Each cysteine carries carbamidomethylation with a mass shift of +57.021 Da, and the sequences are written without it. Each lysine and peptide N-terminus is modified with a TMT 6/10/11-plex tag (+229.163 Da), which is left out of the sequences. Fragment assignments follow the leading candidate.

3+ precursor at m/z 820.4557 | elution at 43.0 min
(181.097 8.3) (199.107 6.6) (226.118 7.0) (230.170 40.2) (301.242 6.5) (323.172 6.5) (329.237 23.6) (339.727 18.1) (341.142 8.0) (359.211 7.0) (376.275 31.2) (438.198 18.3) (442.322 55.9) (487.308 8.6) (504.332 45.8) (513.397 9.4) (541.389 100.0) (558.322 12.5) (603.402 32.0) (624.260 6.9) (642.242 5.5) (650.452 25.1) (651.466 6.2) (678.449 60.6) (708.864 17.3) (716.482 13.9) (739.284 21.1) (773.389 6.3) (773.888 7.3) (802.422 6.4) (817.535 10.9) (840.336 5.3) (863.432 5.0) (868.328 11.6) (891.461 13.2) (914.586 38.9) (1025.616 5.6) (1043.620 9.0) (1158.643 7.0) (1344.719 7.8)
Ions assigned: PT-H2O internal (181.097); PT internal (199.107); PQ internal (226.118); intact tag (230.170); a1 (301.242); PPQ internal (323.172); b1 (329.237); b4(2+) (339.727); PQD internal (341.142); y1 (376.275); PPQD internal (438.198); b2 (442.322); y2-NH3 (487.308); y2 (504.332); a3 (513.397); b3 (541.389); b8(2+) (558.322); y3 (603.402); PPQDGE internal (624.260); a4 (650.452); b4 (678.449); b11(2+) (708.864); y4 (716.482); b12(2+) (773.389); b12(2+) isotope (773.888); y5 (817.535); b14-H2O(2+) (863.432); y14(2+) (891.461); y6 (914.586); y7-H2O (1025.616); y7 (1043.620); y8 (1158.643); y10 (1344.719)
ID: VLVHPPQDGEDEPTLVQK
Conf.: secure, 99%
Formula: C104[13C]8H181N25[15N]2O34
Theoretical neutral mass: 2458.3473 Da
Precursor mass error: -0.8 ppm
Share of listed intensity explained: 91%
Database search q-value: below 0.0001
From protein: ATP-dependent Clp protease proteolytic subunit, mitochondrial (CLPP, Q16740)
Protein positions: 244-261

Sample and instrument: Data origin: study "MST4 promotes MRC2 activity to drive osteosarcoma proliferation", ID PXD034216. This sample is of Homo sapiens origin. Conditions of this sample: strain: SaOS-2; material: osteosarcoma cells; tmt mix: MST4 overexpression and empty vector control, three replicates each. The digestion used trypsin. Acquired on Orbitrap Fusion with HCD.